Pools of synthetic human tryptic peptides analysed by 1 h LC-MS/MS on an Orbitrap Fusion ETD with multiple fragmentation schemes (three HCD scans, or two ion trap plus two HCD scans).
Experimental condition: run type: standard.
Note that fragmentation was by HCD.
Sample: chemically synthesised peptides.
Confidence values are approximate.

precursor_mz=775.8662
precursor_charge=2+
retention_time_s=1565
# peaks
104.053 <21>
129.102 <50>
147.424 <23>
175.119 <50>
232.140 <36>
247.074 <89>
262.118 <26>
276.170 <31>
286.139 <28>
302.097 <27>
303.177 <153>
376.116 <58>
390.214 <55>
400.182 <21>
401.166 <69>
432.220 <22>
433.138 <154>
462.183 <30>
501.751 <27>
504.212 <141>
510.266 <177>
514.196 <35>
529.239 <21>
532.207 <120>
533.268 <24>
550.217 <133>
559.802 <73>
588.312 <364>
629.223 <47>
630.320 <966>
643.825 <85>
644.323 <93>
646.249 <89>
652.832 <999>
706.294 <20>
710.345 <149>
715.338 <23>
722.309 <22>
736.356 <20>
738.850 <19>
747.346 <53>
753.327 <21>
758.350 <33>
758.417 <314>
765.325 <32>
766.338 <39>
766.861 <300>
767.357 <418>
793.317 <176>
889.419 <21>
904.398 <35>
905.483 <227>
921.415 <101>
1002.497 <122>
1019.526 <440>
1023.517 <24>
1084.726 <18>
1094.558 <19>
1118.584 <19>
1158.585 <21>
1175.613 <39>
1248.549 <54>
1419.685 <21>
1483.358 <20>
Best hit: MDEGVNFKPTEAGR, probability 99%
Formula: C65H103N19O23S
Calculated mass: 1549.7195 Da
Error: -1.1 ppm
Intensity explained: 91%
Observed mass: 1549.718 Da
Order not fixed by the main ion series: none
Peak assignments:
175.119,y1
232.140,y2
303.177,y3
432.220,y4
533.268,y5
630.320,y6
758.417,y7
905.483,y8
1019.526,y9
510.266,y9++
1118.584,y10
559.802,y10++
1175.613,y11
588.312,y11++
652.832,y12++
1419.685,y13
710.345,y13++
247.074,b2
376.116,b3
433.138,b4
532.207,b5
646.249,b6
793.317,b7
921.415,b8
1248.549,b11
1002.497,y9-NH3
501.751,y9-NH3++
1158.585,y11-NH3
643.825,y12-H2O++
644.323,y12-NH3++
514.196,b5-H2O
629.223,b6-NH3
504.212,a5
765.325,a7
766.861,parent-H2O++
767.357,parent-NH3++
262.118,int NF
276.170,int FK
286.139,int EGV
302.097,int DEG
390.214,int NFK
400.182,int EGVN
401.166,int DEGV
104.053,Imm-M